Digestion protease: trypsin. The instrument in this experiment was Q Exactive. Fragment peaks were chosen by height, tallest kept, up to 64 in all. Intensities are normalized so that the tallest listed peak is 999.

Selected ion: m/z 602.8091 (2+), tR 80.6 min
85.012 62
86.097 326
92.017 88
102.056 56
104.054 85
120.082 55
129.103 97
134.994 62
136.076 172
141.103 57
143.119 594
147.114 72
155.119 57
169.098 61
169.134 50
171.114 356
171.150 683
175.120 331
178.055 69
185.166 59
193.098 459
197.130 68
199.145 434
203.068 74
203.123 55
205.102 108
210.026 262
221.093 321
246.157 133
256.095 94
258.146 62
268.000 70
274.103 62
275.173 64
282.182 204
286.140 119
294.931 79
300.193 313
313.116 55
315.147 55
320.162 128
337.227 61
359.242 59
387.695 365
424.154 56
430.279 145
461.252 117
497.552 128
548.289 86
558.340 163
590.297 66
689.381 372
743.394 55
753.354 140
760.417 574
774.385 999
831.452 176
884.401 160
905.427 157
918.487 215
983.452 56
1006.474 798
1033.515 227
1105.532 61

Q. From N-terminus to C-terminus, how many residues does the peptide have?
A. Residue count: 10.

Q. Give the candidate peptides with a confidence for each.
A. {"VVTMPEMIER": "very strong"}

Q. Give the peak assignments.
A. [(175.12, "y1"), (548.29, "y4"), (774.39, "y6"), (387.70, "y6^2"), (905.43, "y7"), (1006.47, "y8"), (199.15, "b2"), (300.19, "b3"), (282.18, "b3-18"), (171.15, "a2"), (86.10, "imm. L/I"), (102.06, "imm. E"), (104.05, "imm. M")]